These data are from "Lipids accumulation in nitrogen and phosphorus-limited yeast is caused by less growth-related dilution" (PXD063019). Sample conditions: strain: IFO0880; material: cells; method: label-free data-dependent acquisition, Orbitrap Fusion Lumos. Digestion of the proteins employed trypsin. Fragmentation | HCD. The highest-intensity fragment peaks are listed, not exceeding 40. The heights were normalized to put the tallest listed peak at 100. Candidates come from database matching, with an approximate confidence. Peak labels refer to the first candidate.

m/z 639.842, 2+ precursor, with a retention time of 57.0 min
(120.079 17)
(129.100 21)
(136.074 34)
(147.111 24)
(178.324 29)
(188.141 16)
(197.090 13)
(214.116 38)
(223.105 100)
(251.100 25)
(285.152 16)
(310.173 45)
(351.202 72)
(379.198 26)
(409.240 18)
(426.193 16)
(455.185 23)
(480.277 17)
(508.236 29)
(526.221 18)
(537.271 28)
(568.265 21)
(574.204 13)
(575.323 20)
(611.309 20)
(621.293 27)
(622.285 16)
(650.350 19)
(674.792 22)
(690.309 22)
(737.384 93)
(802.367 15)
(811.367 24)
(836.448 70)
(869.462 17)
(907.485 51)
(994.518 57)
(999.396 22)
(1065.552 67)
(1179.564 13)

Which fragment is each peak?
y(4) 537.27
y(5) 650.35
y(6) 737.38
y(7) 836.45
y(8) 907.49
y(9) 994.52
y(10) 1065.55
b(2) 214.12
b(3) 285.15
b(2)-17 197.09
b(5)-17 426.19
b(7)-18 611.31
imm(F) 120.08

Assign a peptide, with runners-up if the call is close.
VNASAVSLFQSR - almost certain